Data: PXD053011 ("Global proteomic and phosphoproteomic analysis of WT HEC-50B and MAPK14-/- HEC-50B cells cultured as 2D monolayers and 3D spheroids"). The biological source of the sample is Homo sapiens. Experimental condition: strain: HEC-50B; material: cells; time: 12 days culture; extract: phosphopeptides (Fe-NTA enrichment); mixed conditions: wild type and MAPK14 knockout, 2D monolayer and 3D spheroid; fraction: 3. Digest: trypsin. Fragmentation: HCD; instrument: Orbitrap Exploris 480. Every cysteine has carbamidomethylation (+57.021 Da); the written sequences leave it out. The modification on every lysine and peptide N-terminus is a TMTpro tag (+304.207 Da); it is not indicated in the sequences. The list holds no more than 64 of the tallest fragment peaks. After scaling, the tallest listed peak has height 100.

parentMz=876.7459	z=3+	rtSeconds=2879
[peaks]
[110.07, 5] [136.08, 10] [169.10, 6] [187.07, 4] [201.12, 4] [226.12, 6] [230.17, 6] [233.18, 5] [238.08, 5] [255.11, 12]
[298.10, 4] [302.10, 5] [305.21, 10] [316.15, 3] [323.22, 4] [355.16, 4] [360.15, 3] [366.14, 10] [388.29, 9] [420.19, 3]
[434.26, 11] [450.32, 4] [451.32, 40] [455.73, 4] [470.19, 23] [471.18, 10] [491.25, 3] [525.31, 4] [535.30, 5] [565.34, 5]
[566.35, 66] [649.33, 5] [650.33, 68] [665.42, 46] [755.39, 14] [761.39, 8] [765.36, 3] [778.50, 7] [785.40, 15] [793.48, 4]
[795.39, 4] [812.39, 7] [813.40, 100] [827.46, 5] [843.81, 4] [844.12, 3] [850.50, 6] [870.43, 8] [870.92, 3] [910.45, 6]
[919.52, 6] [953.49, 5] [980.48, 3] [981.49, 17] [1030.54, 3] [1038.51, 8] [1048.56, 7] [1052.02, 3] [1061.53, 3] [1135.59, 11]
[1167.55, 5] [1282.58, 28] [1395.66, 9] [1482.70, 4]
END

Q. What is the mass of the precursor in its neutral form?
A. Result 2627.216 Da; calc: (m/z − 1.00728) × 3.

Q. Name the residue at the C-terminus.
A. Lysine, symbol K.

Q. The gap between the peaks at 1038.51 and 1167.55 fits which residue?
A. A difference of 129.04 is observed; it matches glutamate (E), residue mass 129.04.

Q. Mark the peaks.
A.
451.32 → y(1)
566.35 → y(2)
665.42 → y(3)
793.48 → y(4)
850.50 → y(5)
434.26 → b(1)
535.30 → b(2)
650.33 → b(3)
813.40 → b(4)
910.45 → b(5)
981.49 → b(6)
1038.51 → b(7)
1167.55 → b(8)
1282.58 → b(9)
1395.66 → b(10)
1482.70 → b(11)
919.52 → y(6)-98
1048.56 → y(7)-98
1135.59 → y(8)-98
795.39 → b(4)-18
785.40 → a(4)
953.49 → a(6)
169.10 → internal PA
187.07 → internal GE
201.12 → internal LS
226.12 → internal PAG
302.10 → internal GED
316.15 → internal DLS
355.16 → internal PAGE
470.19 → internal PAGED
136.08 → immonium Y
305.21 → cleaved tag

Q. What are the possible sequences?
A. ETDYPAGEDLSES(ph)GQVDK, 0.95

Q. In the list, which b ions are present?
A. b1, b2, b3, b4, b5, b6, b7, b8, b9, b10 and b11.